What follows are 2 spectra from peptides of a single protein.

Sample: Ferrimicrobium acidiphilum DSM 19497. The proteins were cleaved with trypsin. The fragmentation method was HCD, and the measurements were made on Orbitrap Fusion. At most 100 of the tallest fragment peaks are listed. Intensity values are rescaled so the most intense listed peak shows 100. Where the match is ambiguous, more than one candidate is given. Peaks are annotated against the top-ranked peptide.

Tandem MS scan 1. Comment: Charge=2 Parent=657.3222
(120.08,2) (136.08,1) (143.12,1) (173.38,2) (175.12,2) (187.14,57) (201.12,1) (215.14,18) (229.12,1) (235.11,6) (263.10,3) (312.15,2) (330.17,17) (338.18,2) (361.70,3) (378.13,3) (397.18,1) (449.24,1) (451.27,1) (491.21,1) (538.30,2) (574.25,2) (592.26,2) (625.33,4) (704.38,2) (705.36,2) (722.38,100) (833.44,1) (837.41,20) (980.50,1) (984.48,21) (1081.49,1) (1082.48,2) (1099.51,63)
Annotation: 175.12 (y1 +R), 338.18 (y2 +Y), 451.27 (y3 +I), 538.30 (y4 +S), 625.33 (y5 +S), 722.38 (y6 +P), 361.70 (y6++), 837.41 (y7 +D), 984.48 (y8 +F), 1099.51 (y9 +D), 215.14 (b2 +TL), 330.17 (b3 +D), 592.26 (b5 +FD), 704.38 (y6-H2O), 705.36 (y6-NH3), 1082.48 (y9-NH3), 312.15 (b3-H2O), 574.25 (b5-H2O), 187.14 (a2), 201.12 (internal SI), 229.12 (internal LD), 235.11 (internal DF-CO), 263.10 (internal DF), 378.13 (internal DFD), 491.21 (internal LDFD), 120.08 (imm. F), 136.08 (imm. Y)
Best candidate: TLDFDPSSIYR
Estimated probability: 99%

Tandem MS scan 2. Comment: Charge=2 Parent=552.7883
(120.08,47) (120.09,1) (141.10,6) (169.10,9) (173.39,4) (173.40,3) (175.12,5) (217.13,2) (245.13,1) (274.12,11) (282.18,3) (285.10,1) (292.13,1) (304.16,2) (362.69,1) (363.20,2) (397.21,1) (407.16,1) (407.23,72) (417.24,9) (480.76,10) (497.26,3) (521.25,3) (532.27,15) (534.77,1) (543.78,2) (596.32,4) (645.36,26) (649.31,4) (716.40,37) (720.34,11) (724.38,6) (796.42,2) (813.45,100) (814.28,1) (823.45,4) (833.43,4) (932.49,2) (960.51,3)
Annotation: 175.12 (y1 +R), 304.16 (y2 +E), 417.24 (y3 +L), 532.27 (y4 +D), 645.36 (y5 +I), 716.40 (y6 +A), 813.45 (y7 +P), 407.23 (y7++), 960.51 (y8 +F), 480.76 (y8++), 292.13 (b3 +GSF), 796.42 (y7-NH3), 274.12 (b3-H2O), 543.78 (precursor-H2O++), 141.10 (internal PA-CO), 169.10 (internal PA), 217.13 (internal FP-CO), 245.13 (internal FP), 282.18 (internal PAI), 397.21 (internal PAID), 120.08 (imm. F)
Best candidate: GSFPAIDLER
Estimated probability: 99%

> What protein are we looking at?
Phosphoribosylformylglycinamidine synthase subunit PurL (purL, A0A0D8FVE9).

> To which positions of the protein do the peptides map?
TLDFDPSSIYR (413-423), GSFPAIDLER (604-613).

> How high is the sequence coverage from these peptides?
21 of its 724 residues (3%).